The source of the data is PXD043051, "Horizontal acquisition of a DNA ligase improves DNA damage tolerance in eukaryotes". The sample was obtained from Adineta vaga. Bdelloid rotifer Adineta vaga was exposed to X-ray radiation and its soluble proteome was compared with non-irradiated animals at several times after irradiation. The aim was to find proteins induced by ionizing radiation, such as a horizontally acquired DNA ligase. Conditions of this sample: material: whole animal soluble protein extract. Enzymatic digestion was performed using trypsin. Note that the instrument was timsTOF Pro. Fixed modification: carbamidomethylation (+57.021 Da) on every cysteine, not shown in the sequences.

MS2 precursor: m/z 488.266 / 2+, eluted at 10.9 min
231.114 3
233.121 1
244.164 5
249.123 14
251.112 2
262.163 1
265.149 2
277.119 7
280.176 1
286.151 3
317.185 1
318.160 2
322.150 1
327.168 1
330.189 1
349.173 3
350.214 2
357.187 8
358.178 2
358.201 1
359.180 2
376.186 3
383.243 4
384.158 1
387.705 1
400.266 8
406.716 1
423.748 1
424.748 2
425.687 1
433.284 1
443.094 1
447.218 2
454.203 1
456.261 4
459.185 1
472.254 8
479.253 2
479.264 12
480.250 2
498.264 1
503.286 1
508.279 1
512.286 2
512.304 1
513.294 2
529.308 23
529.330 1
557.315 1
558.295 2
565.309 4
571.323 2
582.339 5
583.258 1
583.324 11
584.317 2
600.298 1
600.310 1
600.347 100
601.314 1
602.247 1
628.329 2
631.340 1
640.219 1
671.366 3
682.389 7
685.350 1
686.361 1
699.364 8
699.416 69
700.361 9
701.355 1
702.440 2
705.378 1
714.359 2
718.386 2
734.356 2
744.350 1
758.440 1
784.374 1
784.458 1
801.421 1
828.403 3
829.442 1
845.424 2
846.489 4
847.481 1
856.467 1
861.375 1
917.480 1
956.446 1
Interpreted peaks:
244.164: y2+
400.266: y3+
529.308: y4+
600.347: y5+
699.416: y6+
350.214: y6++
846.489: y7+
423.748: y7++
277.119: b2+
376.186: b3+
447.218: b4+
383.243: y3-NH3+
512.286: y4-NH3+
582.339: y5-H2O+
583.324: y5-NH3+
682.389: y6-NH3+
358.178: b3-H2O+
714.359: b6-H2O+
249.123: a2+
479.264: p-H2O++
286.151: internal ER
357.187: internal AER
Best hit: EFVAERPK (0.99)
Mods: none
Backbone bonds with an ion: 6 of 7
Neutral mass: 974.517 Da
Peptide ends: one end was not made by the enzyme